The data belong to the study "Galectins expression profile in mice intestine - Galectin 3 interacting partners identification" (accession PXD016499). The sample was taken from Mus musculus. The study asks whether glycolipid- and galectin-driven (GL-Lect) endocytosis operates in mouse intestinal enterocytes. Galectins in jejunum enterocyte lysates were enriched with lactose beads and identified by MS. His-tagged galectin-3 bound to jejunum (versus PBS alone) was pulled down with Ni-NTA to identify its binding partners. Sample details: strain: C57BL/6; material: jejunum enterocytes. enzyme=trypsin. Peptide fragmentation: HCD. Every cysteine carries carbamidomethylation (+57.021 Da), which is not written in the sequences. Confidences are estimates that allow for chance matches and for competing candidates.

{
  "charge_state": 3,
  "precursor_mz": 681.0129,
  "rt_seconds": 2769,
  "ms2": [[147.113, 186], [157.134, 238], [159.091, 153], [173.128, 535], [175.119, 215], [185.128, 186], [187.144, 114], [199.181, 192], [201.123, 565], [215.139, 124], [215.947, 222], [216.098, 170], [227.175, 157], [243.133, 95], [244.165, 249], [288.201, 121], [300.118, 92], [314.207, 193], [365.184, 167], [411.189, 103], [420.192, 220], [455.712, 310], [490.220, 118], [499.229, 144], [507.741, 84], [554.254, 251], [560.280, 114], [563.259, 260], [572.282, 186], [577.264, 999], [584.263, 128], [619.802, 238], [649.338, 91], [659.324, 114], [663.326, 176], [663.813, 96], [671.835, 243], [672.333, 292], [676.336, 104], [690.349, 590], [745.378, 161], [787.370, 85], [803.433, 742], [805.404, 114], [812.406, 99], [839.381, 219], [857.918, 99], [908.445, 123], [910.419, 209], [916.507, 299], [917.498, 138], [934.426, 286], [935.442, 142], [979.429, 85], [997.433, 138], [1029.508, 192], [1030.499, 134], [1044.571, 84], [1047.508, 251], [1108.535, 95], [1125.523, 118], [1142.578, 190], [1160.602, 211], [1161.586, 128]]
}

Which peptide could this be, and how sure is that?
KHCASPSAASQLILPDSMK
Certainty: 0.99

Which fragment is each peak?
577.264 [y(5)] | 803.433 [y(7)] | 690.349 [y(6)] | 455.712 [b(9)^2] | 916.507 [y(8)] | 672.333 [y(6)-H2O] | 563.259 [b(11)^2] | 554.254 [b(11)-H2O^2] | 619.802 [b(12)^2] | 420.192 [b(8)^2] | 839.381 [b(8)] | 910.419 [b(9)] | 199.181 [internal LI-CO] | 147.113 [y(1)] | 216.098 [internal SQ] | 365.184 [y(3)] | 227.175 [internal LI] | 499.229 [b(10)^2] | 584.263 [b(5)] | 1125.523 [b(11)] | 490.220 [b(10)-H2O^2] | 676.336 [b(13)^2] | 411.189 [b(8)-H2O^2] | 300.118 [internal PDS] | 979.429 [b(10)-H2O] | 1044.571 [y(9)]

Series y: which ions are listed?
y1, y3, y5, y6, y7, y8 and y9.

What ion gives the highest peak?
The peak at m/z 577.264 is assigned to y(5), which represents the last 5 residues (PDSMK), charge 1+.

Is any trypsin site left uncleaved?
1, on the C-terminal side of K1.